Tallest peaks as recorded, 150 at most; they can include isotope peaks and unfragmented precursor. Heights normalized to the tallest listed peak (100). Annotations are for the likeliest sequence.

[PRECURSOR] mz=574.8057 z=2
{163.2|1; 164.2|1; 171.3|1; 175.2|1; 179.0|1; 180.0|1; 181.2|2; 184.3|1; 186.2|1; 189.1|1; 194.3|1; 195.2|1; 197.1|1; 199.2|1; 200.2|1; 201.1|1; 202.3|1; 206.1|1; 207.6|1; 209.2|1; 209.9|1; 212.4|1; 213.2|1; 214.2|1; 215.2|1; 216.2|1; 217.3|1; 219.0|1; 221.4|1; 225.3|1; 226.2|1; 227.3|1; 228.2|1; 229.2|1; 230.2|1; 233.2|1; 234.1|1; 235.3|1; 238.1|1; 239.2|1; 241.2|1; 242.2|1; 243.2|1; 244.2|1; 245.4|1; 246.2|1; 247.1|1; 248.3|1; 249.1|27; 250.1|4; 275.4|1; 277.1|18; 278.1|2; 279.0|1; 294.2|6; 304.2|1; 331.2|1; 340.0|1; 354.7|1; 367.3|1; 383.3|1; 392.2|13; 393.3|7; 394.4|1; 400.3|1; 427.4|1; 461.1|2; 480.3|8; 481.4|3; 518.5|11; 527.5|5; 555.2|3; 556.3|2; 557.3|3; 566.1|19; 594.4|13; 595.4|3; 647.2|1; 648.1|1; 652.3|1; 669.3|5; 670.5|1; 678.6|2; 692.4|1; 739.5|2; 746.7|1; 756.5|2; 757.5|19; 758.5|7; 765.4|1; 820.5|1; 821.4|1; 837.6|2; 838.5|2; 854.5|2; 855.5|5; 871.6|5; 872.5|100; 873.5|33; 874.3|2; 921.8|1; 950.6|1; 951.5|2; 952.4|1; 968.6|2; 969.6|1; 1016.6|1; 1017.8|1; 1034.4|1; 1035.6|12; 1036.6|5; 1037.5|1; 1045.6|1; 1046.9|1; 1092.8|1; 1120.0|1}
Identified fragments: 181.2 y1, 294.2 y2, 393.3 y3, 480.3 y4, 594.4 y5, 757.5 y6, 872.5 y7, 1035.6 y8, 518.5 y8++, 277.1 b2, 392.2 b3, 555.2 b4, 669.3 b5, 854.5 y7-H2O, 249.1 a2, 566.1 prec-H2O++, 394.4 y3 13C, 481.4 y4 13C, 595.4 y5 13C, 670.5 b5 13C, 758.5 y6 13C, 873.5 y7 13C, 1036.6 y8 13C
Putative peptide: IYDYNSVIR(+6), probability 0.99
Elemental formula: C46[13C]6H79N13O16
Monoisotopic mass: 1147.5969 Da
Mass error: -0.0 ppm
Share of listed intensity explained: 83%
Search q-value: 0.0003
From protein: Sorting nexin-9 (SNX9, Q9Y5X1)
Position in protein: 560-568
Taxon: Homo sapiens

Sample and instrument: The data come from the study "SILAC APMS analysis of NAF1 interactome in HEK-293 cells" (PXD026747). Species: Homo sapiens. Sample details: strain: Flp-In T-REx 293; material: cells; time: 3 h induction. The protease used was trypsin. Acquisition instrument: LTQ Orbitrap Elite. MS2 resolution: low (0.5 m/z tolerance).